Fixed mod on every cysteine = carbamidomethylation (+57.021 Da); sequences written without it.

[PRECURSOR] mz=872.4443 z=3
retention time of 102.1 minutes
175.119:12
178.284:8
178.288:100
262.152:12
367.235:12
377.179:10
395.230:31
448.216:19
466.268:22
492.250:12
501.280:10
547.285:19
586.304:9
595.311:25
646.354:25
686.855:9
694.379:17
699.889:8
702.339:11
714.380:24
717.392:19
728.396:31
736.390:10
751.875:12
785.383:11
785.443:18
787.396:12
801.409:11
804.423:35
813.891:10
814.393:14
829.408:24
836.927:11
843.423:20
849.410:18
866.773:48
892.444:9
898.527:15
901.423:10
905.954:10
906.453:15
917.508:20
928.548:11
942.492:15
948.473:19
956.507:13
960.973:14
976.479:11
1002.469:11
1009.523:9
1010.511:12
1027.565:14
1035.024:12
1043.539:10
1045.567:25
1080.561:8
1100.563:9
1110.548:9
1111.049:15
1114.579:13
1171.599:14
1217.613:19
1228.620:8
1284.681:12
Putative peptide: MITGAAQMDGAILVVAATDGPMPQTR (tentative, 60%)
Measured neutral mass: 2614.311 Da
Peak labels:
y1	175.119
y4	501.280
parent-NH3^3+	866.773
y8	901.423
y9	1002.469

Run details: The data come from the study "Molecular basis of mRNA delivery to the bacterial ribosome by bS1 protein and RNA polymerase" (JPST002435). The sample comes from Escherichia coli. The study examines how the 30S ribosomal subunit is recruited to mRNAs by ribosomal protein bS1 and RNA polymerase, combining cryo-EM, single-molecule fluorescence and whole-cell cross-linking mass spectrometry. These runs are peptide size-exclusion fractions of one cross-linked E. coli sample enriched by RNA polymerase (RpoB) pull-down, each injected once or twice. Sample details: fraction: peptide SEC fraction 7. The digestion used trypsin. The instrument was Orbitrap Fusion Lumos, and the fragmentation method was HCD.